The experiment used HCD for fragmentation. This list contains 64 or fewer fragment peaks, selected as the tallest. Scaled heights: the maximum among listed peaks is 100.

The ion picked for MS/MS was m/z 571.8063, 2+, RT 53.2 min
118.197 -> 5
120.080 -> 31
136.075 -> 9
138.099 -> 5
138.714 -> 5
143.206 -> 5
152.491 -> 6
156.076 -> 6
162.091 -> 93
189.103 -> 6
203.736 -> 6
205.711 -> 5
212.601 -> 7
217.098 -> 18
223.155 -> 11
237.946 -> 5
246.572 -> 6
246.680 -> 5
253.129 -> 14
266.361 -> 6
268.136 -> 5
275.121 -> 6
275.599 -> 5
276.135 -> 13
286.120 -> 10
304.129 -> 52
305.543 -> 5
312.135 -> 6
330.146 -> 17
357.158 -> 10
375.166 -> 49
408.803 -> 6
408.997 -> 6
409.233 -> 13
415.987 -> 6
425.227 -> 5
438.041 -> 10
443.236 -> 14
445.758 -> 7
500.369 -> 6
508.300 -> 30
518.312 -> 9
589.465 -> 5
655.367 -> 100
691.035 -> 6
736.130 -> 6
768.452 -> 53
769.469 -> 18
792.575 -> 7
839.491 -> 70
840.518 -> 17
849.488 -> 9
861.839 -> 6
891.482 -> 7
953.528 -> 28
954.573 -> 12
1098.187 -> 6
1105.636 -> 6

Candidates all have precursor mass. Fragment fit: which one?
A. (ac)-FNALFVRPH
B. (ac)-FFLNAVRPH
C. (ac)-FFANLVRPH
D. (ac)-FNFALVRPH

Candidate A: (ac)-FNALFVRPH. Matched b and y ions stand at 10 for A, 5 for B, 5 for C and 7 for D.

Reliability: confident, 99%
Assigned peaks: y1 (156.076) | y2 (253.129) | y3 (409.233) | y4 (508.300) | y5 (655.367) | y6 (768.452) | y7 (839.491) | y8 (953.528) | b2 (304.129) | b3 (375.166) | b2-H2O (286.120) | b3-H2O (357.158) | a1 (162.091) | a2 (276.135) | immonium F (120.080)